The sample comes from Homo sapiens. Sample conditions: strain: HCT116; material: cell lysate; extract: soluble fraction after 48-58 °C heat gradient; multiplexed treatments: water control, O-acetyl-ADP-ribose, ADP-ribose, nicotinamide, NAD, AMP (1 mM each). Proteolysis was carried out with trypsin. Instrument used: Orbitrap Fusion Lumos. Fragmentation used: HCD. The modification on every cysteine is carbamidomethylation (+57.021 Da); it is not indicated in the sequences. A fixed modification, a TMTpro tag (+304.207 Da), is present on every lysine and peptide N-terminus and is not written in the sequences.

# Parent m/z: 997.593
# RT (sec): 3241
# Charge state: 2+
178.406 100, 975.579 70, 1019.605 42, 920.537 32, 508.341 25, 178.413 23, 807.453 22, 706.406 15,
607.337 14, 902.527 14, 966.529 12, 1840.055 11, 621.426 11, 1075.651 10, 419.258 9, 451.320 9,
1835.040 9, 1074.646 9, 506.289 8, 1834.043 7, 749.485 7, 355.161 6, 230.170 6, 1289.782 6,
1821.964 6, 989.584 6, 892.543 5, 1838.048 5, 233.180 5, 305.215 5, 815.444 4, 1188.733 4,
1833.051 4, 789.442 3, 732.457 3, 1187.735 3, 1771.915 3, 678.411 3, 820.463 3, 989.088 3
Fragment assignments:
y1 451.32
y2 508.34
y3 621.43
y4 749.49
y6 975.58
y7 1074.65
y8 1187.74
b1 419.26
b2 506.29
b3 607.34
b4 706.41
b5 807.45
b6 920.54
b7 1019.61
y4-NH3 732.46
b5-H2O 789.44
b6-H2O 902.53
a4 678.41
a6 892.54
parent-NH3^2 989.09
internal-PEQ 355.16
tag ion 305.22
parent-NH3^2 M+1 989.58
y7 M+1 1075.65
y8 M+1 1188.73
Best hit: NSTVTLVPEQIGK 0.99
Calculated mass: 1993.1705 Da; Intensity explained: 62%; Cleavages seen: 11 of 12; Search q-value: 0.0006; From protein: TOM1-like protein 1 (TOM1L1, O75674); Residues: 192-204; Taxon: Homo sapiens; Neutral mass: 1993.171 Da